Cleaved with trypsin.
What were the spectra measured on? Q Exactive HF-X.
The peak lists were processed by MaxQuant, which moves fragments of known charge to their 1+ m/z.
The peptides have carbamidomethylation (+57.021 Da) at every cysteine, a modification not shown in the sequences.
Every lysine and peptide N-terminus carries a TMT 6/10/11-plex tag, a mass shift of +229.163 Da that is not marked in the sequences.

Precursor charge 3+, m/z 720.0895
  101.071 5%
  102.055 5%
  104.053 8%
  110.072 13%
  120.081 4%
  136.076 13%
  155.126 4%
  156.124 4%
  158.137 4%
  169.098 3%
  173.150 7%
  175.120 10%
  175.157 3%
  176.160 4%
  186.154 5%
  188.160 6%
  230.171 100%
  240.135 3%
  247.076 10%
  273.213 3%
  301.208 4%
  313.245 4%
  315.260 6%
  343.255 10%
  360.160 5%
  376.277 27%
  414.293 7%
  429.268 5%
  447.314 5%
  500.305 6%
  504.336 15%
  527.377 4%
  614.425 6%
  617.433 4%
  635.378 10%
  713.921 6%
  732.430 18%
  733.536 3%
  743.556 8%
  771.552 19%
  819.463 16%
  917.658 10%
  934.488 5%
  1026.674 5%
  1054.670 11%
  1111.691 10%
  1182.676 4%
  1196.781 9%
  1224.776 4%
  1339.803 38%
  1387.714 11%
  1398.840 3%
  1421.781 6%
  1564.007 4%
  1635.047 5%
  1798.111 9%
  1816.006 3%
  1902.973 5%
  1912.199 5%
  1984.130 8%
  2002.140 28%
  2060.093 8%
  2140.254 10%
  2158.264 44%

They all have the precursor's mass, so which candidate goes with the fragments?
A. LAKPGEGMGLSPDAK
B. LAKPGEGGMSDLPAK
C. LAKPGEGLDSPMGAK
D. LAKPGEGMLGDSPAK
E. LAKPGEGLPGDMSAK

The peptide is LAKPGEGLDSPMGAK (C). Matched b and y fragment ions: 9 for A, 9 for B, 17 for C, 9 for D and 11 for E.

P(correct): 99%
Annotated peaks:
102.055 → immonium E
104.053 → immonium M
230.171 → tag ion
315.260 → a1
343.255 → b1
376.277 → y1
414.293 → b2
447.314 → y2
504.336 → y3
635.378 → y4
713.921 → b10++
732.430 → y5
743.556 → a3
771.552 → b3
819.463 → y6
934.488 → y7
1026.674 → a6
1054.670 → b6
1111.691 → b7
1196.781 → a8
1224.776 → b8
1339.803 → b9
1387.714 → y12
1816.006 → y14
2158.264 → precursor